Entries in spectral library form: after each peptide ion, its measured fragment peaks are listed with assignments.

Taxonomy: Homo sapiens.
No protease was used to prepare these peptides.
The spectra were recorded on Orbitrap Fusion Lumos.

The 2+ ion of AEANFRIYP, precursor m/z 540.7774
• 110.072  59
• 116.071  254 (y1)
• 120.081  108 (imm F)
• 129.103  310
• 136.076  232 (imm Y)
• 155.082  48
• 173.093  267 (a2)
• 178.151  98
• 201.088  285 (b2)
• 203.103  50
• 219.135  65
• 272.125  38 (b3)
• 279.135  89 (y2)
• 459.739  75
• 531.307  48 (NFRI internal)
• 548.322  53 (y4)
• 559.508  43
• 569.243  69
• 577.339  53
• 600.280  121
• 602.344  46
• 642.349  44
• 689.339  232 (b6)
• 695.391  134 (y5)
• 698.430  55
• 737.413  64
• 750.320  38
• 765.407  141
• 774.429  99 (a7)
• 797.551  41
• 802.424  366 (b7)
• 809.434  288 (y6)
• 827.427  44
• 853.461  57
• 861.493  90
• 880.470  1000 (y7)
• 937.493  335 (a8)
• 965.487  584 (b8)
• 968.472  67
• 1009.514  66 (y8)
Posterior probability: 99%